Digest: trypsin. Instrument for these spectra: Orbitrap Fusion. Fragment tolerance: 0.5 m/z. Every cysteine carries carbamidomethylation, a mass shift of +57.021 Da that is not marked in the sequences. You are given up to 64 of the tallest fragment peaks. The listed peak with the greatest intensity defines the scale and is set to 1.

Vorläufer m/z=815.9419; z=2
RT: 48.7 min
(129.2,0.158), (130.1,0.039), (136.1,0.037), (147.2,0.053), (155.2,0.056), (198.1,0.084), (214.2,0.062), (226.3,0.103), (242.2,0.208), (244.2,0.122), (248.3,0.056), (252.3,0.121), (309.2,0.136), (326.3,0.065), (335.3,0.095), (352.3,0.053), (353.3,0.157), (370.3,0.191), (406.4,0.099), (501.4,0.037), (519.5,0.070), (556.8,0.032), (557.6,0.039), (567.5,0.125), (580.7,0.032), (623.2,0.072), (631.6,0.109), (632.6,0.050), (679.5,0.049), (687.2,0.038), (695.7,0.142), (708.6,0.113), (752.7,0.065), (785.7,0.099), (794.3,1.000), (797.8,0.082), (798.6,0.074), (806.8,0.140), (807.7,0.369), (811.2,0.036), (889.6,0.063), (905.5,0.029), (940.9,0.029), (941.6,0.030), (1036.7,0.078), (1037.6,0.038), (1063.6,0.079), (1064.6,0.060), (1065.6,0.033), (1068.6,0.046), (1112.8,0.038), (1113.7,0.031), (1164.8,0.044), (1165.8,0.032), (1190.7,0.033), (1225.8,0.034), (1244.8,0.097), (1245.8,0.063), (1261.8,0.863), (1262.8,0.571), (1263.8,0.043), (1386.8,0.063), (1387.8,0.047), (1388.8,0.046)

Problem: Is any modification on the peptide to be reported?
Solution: Yes. Reportable: an acetaldehyde adduct on the N-terminus.

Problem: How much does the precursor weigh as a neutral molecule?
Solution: First m/z − 1.00728, then × 2: 1629.869 Da.

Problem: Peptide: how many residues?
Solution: It has 14 residues.

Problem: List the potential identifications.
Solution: (+26)-TNKPQFQEIIASTK
How sure: highly likely, 85%

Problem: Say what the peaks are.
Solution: 129.2 -> y_1-H2O | 147.2 -> y_1 | 214.2 -> a_2 | 242.2 -> b_2 | 248.3 -> y_2 | 335.3 -> y_3 | 352.3 -> b_3-H2O | 353.3 -> b_3-NH3 | 370.3 -> b_3 | 406.4 -> y_4 | 501.4 -> y_5-H2O | 519.5 -> y_5 | 567.5 -> a_5 | 631.6 -> y_11 2+ | 695.7 -> y_12 2+ | 752.7 -> y_13 2+ | 806.8 -> prec-H2O 2+ | 889.6 -> y_8 | 1036.7 -> y_9 | 1037.6 -> y_9 isotope | 1112.8 -> b_9 | 1113.7 -> b_9 isotope | 1164.8 -> y_10 | 1165.8 -> y_10 isotope | 1225.8 -> b_10 | 1244.8 -> y_11-NH3 | 1245.8 -> y_11-NH3 isotope | 1261.8 -> y_11 | 1262.8 -> y_11 isotope

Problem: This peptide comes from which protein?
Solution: ATP synthase subunit alpha, chloroplastic (atpA, P56757), residues 467 to 480.

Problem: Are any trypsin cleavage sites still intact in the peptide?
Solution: It has none.